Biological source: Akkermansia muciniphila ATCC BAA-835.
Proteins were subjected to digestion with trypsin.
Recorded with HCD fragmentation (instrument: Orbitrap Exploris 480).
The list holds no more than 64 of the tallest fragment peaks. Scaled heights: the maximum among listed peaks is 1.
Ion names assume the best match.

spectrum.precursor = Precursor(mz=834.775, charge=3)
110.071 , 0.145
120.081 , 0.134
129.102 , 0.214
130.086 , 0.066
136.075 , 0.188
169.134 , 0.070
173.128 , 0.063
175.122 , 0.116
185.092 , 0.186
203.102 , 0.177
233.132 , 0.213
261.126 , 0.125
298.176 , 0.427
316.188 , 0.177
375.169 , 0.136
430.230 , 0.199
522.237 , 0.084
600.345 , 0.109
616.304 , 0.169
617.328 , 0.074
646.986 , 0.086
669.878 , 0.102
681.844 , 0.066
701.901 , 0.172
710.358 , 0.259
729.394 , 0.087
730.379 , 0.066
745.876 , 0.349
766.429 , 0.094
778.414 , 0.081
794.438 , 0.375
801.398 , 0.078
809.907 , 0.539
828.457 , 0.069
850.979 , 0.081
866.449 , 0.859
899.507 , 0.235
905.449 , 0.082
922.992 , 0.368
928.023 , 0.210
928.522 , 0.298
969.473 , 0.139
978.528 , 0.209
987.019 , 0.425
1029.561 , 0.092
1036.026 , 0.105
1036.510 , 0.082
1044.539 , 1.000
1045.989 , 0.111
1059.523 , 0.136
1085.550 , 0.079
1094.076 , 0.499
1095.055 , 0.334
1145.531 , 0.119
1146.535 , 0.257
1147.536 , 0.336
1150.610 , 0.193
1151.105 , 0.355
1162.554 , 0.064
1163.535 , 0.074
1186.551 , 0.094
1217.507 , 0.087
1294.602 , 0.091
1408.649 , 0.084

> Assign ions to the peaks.
175.122 -> y1, 730.379 -> y6, 681.844 -> y12^2+, 710.358 -> y13^2+, 745.876 -> y14^2+, 809.907 -> y15^2+, 866.449 -> y16^2+, 922.992 -> y17^2+, 987.019 -> y18^2+, 1044.539 -> y19^2+, 1094.076 -> y20^2+, 1150.610 -> y21^2+, 203.102 -> b2, 316.188 -> b3, 794.438 -> b15^2+, 801.398 -> y15-NH3^2+, 1036.026 -> y19-NH3^2+, 1085.550 -> y20-NH3^2+, 185.092 -> b2-H2O, 298.176 -> b3-H2O, 136.075 -> imm(Y), 1151.105 -> y21^2+ iso1

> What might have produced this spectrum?
TTLVDQLLQAGGAYRANQAVQER
Confidence in the match: 0.99
Probably co-isolated: M[+15.9949]INFPVSDWMPDAK [z=2] - 261.126 -> b2, 375.169 -> b3, 430.230 -> y4, 522.237 -> b4, 1145.531 -> y10